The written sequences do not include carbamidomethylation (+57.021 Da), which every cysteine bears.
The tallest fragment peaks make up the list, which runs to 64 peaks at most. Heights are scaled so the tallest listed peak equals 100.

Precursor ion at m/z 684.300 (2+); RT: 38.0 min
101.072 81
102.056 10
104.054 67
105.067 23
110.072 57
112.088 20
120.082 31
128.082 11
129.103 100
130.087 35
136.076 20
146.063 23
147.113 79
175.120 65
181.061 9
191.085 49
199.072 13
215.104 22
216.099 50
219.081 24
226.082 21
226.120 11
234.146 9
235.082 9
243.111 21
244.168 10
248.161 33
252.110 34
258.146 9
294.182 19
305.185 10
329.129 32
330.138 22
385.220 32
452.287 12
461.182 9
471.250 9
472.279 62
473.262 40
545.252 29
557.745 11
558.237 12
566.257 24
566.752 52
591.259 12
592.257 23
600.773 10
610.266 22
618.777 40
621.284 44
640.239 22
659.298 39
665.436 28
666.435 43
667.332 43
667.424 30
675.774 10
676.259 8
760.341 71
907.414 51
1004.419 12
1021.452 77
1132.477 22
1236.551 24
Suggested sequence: MSQNFTNCHTK
Confidence in the match: high, 99%
Alternative assignments: n/a
Molecular formula: C55H86N18O19S2 | Calculated mass: 1366.5758 Da | Intensity explained: 60% | Bonds covered: 10 of 10 | Protein match: Ras GTPase-activating protein-binding protein 1 (G3BP1, Q13283) | Protein positions: 66-76 | Species: Homo sapiens | Observed mass: 1366.585 Da | Order taken from the database: none
Annotation: immonium Q 101.072, immonium M 104.054, immonium H 110.072, immonium F 120.082, y1-H2O 129.103, y1-NH3 130.087, y1 147.113, a2 191.085, internal SQ 216.099, b2 219.081, internal QN 243.111, y2 248.161, b3-H2O 329.129, y3 385.220, b4 461.182, y4 545.252, y9-H2O++ 566.257, y9-NH3++ 566.752, y10-NH3++ 610.266, y10++ 618.777, y5 659.298, y6 760.341, y7 907.414, y8-NH3 1004.419, y8 1021.452, y9-NH3 1132.477, y10 1236.551

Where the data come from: Origin (species): Homo sapiens. Precursor fragmentation: HCD.